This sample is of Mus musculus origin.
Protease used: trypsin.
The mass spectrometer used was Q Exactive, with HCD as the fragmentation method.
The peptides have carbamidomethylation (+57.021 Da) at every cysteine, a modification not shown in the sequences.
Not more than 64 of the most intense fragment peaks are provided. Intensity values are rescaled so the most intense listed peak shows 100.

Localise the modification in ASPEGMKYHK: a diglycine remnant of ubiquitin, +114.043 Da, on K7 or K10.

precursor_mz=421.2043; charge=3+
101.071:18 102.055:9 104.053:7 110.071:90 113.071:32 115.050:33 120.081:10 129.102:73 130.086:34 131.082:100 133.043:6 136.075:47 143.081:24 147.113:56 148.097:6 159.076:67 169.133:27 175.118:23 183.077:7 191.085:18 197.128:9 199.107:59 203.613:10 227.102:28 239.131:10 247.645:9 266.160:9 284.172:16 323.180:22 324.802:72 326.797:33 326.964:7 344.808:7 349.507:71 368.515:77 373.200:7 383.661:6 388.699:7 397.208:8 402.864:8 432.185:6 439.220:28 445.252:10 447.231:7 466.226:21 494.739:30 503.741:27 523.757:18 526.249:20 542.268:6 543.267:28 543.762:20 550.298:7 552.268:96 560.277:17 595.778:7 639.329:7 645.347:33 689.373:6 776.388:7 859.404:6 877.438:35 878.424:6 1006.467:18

For y1 at 147.113, y2 at 284.172 and y3 at 447.231, K7 gives a match and placement on K10 gives none. The modification is located at K7, i.e. ASPEGMK(gg)YHK.

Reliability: very high
Peak labels: imm(E) 102.055, imm(M) 104.053, imm(H) 110.071, y1-H2O 129.102, y1-NH3 130.086, a2 131.082, imm(Y) 136.075, y1 147.113, b2 159.076, internal PE-CO 199.107, internal PE 227.102, y2-H2O 266.160, y2 284.172, y8^3 368.515, y6^2 439.220, y3 447.231, y7-H2O^2 494.739, y7^2 503.741, y8-H2O^2 543.267, y8-NH3^2 543.762, y8^2 552.268, y9^2 595.778, y4 689.373, y6 877.438, y7 1006.467